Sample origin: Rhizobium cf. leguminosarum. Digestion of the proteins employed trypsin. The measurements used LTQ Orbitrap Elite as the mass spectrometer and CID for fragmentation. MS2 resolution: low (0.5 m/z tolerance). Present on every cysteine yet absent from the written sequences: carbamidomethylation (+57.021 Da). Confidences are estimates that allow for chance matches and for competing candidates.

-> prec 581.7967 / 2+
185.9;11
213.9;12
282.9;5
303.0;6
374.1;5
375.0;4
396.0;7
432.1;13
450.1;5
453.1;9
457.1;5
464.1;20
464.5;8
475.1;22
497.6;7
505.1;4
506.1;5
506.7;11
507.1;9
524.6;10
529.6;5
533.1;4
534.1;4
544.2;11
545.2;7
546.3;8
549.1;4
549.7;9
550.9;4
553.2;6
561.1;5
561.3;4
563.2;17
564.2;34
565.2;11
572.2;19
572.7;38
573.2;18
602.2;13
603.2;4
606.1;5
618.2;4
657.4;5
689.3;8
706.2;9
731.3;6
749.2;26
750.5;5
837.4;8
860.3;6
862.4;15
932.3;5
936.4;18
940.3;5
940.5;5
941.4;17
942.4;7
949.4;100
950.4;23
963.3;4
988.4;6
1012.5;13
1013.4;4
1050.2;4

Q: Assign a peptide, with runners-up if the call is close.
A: NVSIM(ox)GIEGAR - 0.99

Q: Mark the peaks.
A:
949.4 y9
572.7 parent-H2O^2
749.2 y7
950.4 y9 iso1
475.1 y9^2
862.4 y8
602.2 y6
432.1 y4
213.9 b2
185.9 a2
544.2 b5-NH3
524.6 y10^2
396.0 b4-H2O
303.0 y3
860.3 b8
988.4 b10
561.1 b5
282.9 b3-H2O
932.3 y9-NH3
603.2 y6 iso1
618.2 b6